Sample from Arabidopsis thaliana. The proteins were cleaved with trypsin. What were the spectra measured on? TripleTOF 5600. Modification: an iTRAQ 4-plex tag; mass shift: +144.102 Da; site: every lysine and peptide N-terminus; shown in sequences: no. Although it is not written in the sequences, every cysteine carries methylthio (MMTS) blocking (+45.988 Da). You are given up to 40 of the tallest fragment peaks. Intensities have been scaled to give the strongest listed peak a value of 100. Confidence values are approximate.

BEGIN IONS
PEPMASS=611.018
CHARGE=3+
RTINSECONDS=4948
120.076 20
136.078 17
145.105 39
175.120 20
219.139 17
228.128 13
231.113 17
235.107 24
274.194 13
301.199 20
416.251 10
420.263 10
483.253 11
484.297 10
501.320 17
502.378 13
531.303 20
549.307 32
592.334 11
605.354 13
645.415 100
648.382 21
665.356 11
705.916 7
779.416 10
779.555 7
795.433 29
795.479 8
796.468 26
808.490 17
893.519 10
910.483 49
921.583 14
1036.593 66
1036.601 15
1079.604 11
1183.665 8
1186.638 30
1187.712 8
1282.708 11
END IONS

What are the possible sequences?
LKDYLDFVQFVR (firm)

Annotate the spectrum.
136.078: immonium Y, 175.120: y1, 531.303: y4-H2O, 549.307: y4, 592.334: b7(2+), 645.415: b3, 648.382: y5, 779.416: b10(2+), 808.490: b4, 910.483: y7, 921.583: b5, 1036.593: b6, 1183.665: b7, 1186.638: y9, 1282.708: b8